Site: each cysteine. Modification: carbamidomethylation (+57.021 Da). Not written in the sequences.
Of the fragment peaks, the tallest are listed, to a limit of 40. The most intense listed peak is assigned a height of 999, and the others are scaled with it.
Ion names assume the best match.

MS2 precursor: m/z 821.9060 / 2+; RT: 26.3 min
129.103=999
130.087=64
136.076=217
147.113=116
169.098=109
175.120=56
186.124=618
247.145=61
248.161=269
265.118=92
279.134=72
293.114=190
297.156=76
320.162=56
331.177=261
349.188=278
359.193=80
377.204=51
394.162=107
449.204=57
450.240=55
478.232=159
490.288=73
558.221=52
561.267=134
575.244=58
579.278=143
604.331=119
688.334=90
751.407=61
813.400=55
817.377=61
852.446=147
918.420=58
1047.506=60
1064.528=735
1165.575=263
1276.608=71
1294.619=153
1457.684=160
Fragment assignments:
  129.10 y1-H2O
  130.09 y1-NH3
  136.08 immonium Y
  147.11 y1
  169.10 b2-NH3
  186.12 b2
  248.16 y2
  265.12 internal-YE-CO
  293.11 internal-YE
  331.18 b3-H2O
  349.19 b3
  359.19 y3-H2O
  377.20 y3
  394.16 internal-YET
  478.23 b4
  490.29 y4
  561.27 b5-H2O
  575.24 internal-PDTFN
  579.28 b5
  604.33 y5
  688.33 internal-PDTFNL
  751.41 y6
  852.45 y7
  1047.51 y9-NH3
  1064.53 y9
  1165.58 y10
  1276.61 y11-H2O
  1294.62 y11
  1457.68 y12
Call: GKYETPDTFNLETK (confidence 99%)
Chemical formula: C73H111N17O26; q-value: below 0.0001; Order not shown by the fragments: G1-K2, P6-D7

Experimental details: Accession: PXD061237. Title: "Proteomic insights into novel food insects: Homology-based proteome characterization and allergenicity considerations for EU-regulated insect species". Experimental condition: material: dried whole insect powder. enzyme=trypsin. Recorded on Q Exactive HF.